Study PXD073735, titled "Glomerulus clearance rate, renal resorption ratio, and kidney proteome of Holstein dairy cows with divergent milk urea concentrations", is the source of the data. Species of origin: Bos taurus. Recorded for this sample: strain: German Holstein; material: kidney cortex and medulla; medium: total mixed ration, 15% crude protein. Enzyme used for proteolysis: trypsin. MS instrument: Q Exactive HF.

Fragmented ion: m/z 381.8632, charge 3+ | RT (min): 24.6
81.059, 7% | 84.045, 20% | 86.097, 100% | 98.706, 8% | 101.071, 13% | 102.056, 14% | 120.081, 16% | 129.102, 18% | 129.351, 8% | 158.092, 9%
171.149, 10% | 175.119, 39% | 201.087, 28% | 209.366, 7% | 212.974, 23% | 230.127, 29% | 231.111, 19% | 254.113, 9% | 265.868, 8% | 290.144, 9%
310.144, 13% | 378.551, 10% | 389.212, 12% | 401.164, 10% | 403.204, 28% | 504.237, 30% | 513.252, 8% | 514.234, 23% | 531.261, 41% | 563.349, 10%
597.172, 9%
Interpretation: EAAEVLQNNR
Posterior probability: 99%
Mods: none
Formula: C46H78N16O18
Calculated mass: 1142.5680 Da
Mass error: -0.2 ppm
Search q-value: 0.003
Order not shown by the fragments: E1-A2, A3-E4, V5-L6
Peak labels: Imm-E-H2O 84.045, Imm-L/I 86.097, Imm-Q 101.071, a1 102.056, y1-NH3 158.092, y1 175.119, b2 201.087, b3-H2O 254.113, b4 401.164, y3 403.204, y4-H2O 513.252, y4-NH3 514.234, y4 531.261